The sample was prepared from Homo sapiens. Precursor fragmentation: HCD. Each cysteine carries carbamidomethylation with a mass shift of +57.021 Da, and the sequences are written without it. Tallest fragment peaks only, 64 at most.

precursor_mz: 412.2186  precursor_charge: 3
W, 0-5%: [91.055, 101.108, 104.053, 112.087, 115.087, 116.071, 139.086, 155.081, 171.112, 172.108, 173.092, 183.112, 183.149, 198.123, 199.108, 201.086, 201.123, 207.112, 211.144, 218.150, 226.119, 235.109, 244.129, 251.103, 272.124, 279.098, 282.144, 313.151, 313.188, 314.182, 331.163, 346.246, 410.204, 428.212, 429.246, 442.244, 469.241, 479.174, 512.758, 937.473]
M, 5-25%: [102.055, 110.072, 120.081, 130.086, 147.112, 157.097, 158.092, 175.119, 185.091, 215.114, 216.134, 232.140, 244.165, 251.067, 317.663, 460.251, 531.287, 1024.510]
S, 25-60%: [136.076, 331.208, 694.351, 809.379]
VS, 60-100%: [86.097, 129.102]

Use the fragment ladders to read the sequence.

The neutral mass is 1233.634 Da for the 3+ precursor at m/z 412.2186.

From the C-terminus, the y series, with water plus one proton (19.018) as its origin:
y1 175.119: +156.101 = R
y2 232.140: +57.021 = G
y3 331.208: +99.068 = V
y4 460.251: +129.043 = E
y5 531.287: +71.036 = A
y6 694.351: +163.064 = Y
y7 809.379: +115.028 = D
y8 937.473: +128.094 = K
y9 1024.510: +87.037 = S
Mass difference, last y ion to MH+: 210.13 = a gap that fits L/I + P (order open)

Result: [210.13 Da]SKDYAEVGR, incomplete where a mass is shown.

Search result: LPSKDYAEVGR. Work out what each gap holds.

Gap 210.13 -> LP (210.137)
Total: 1233.635 Da calculated, 1233.634 Da from the precursor.

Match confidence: 99%
Ion assignments: int VG-CO (129.102); imm(L/I) (86.097); imm(Y) (136.076); y7 (809.379); y3 (331.208); y6 (694.351); y4 (460.251); y1 (175.119); y5 (531.287); y2 (232.140); int VG (157.097); int SK (216.134); imm(E) (102.055); y9 (1024.510); y2-NH3 (215.114); y1-NH3 (158.092); int PS (185.091); int AE (201.086); int SKD (331.163); y4-H2O (442.244); int AE-CO (173.092); y8 (937.473); a2 (183.149); int PSKD (428.212); y3-NH3 (314.182); int SK-H2O (198.123); int YA (235.109); imm(K) (101.108); int DY-CO (251.103); y8++ (469.241); imm(R-NH3) (112.087); b2 (211.144); y9++ (512.758); int PSK (313.188); int YA-CO (207.112); int KD (244.129); int DY (279.098); int SKD-H2O (313.151); int DYAE (479.174)